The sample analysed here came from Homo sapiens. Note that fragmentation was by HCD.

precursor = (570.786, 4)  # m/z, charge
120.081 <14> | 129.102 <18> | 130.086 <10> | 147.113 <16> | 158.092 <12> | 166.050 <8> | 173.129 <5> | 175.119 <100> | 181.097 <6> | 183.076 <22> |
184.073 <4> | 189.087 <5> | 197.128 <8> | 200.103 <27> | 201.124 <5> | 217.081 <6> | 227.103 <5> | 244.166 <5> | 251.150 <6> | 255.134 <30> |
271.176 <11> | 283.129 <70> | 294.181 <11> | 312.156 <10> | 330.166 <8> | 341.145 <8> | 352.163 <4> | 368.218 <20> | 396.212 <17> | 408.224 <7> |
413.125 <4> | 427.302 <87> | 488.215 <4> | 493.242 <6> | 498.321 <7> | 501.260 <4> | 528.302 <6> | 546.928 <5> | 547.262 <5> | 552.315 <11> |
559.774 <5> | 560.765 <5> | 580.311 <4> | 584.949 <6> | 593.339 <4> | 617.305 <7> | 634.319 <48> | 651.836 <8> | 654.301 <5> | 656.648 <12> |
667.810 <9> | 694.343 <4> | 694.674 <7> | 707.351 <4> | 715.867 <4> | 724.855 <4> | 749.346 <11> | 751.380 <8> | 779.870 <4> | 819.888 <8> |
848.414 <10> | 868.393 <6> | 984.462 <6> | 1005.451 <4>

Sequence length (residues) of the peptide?
Number of residues: 19.

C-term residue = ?
The residue is lysine (K).

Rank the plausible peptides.
AKLSELHC[+57.0215]DKLHVDPENFK
Probability correct: 0.90

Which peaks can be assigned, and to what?
ion	m/z
imm(F)	120.08
y1-H2O	129.10
y1-NH3	130.09
y1	147.11
y2	294.18
int(VDP)	312.16
int(LSE)	330.17
int(PEN)	341.15
int(HVD)	352.16
y3	408.22
int(HC[+57.0215]D)	413.13
int(PENF)	488.22
y8 2+	493.24
y13 3+	546.93
y13 3+ iso1	547.26
y5	634.32
y16 3+	656.65
y17 3+	694.34
y17 3+ iso1	694.67
y6	749.35
y13 2+	819.89
y7	848.41
y16 2+	984.46

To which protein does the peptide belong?
Hemoglobin subunit epsilon (HBE1, P02100), residues 87 to 105.

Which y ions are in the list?
y1, y2, y3, y5, y6, y7, y8, y13, y16 and y17.

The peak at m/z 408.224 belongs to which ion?
The peak at m/z 408.224 comes from y3, that is, the last 3 residues (NFK), charge 1+.